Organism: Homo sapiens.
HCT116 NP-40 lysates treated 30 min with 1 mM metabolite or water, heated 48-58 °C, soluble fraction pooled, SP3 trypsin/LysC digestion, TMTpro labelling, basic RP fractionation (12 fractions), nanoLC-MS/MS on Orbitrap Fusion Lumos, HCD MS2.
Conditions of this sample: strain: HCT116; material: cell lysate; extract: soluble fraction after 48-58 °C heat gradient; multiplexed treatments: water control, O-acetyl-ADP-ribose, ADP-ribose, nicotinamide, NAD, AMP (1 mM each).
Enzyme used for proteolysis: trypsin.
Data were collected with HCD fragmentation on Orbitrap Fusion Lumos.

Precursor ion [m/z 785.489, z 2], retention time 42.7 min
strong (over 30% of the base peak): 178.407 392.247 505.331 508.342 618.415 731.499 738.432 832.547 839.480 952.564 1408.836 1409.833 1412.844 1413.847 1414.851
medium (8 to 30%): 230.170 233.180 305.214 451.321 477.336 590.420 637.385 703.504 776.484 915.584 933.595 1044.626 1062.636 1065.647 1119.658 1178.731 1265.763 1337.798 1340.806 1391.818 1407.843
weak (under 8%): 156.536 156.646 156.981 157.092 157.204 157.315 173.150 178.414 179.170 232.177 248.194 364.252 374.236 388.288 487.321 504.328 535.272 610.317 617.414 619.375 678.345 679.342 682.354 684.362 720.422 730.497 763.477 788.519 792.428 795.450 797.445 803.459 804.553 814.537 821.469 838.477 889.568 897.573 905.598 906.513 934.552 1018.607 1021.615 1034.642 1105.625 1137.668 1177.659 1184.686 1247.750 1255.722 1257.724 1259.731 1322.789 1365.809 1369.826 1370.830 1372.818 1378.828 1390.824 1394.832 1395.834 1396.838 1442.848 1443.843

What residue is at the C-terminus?
Lysine, i.e. K.

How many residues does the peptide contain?
Its length is 9 residues.

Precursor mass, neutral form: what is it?
(m/z − 1.00728) × 2 = 1568.963 Da.

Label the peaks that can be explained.
451.32 = y1+ | 508.34 = y2+ | 637.39 = y3+ | 738.43 = y4+ | 839.48 = y5+ | 952.56 = y6+ | 1065.65 = y7+ | 1178.73 = y8+ | 392.25 = b1+ | 505.33 = b2+ | 618.42 = b3+ | 731.50 = b4+ | 832.55 = b5+ | 933.60 = b6+ | 1062.64 = b7+ | 1119.66 = b8+ | 619.38 = y3-H2O+ | 720.42 = y4-H2O+ | 821.47 = y5-H2O+ | 934.55 = y6-H2O+ | 487.32 = b2-H2O+ | 814.54 = b5-H2O+ | 915.58 = b6-H2O+ | 1044.63 = b7-H2O+ | 364.25 = a1+ | 477.34 = a2+ | 590.42 = a3+ | 703.50 = a4+ | 804.55 = a5+ | 905.60 = a6+ | 1034.64 = a7+ | 776.48 = precursor-H2O++ | 305.21 = whole tag

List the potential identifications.
(+304.21)-SLLITTEGK(+304.21) 99%

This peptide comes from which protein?
Protein RCC2 (RCC2, Q9P258), residues 162 to 170.